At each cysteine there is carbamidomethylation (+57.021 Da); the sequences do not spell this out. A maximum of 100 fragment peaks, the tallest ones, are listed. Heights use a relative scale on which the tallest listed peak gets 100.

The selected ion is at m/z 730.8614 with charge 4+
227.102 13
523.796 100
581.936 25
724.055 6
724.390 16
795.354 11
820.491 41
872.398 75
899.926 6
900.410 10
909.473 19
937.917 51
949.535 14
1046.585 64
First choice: MYKNIVDGDHRMEPGMPESFNVLIK
Conf.: low, 60%
Other possibilities: n/a
Peak labels:
227.102 → internal EP
523.796 → y9(2+)
581.936 → b15(3+)
795.354 → b13(2+)
820.491 → y7
872.398 → b15(2+)
937.917 → b16(2+)
949.535 → y8
1046.585 → y9

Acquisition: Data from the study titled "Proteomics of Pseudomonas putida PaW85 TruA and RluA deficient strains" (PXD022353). Sample: Pseudomonas putida KT2440. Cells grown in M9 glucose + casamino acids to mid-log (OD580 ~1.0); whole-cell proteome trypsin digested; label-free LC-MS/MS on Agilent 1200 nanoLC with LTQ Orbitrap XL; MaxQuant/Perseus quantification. The sample: strain: PaW85 (KT2440 isogenic); material: whole cells; genotype: rluA deletion; medium: M9 glucose + casamino acids; time: mid-log phase. The protease used was trypsin. Tandem mass spectra were obtained on LTQ Orbitrap XL.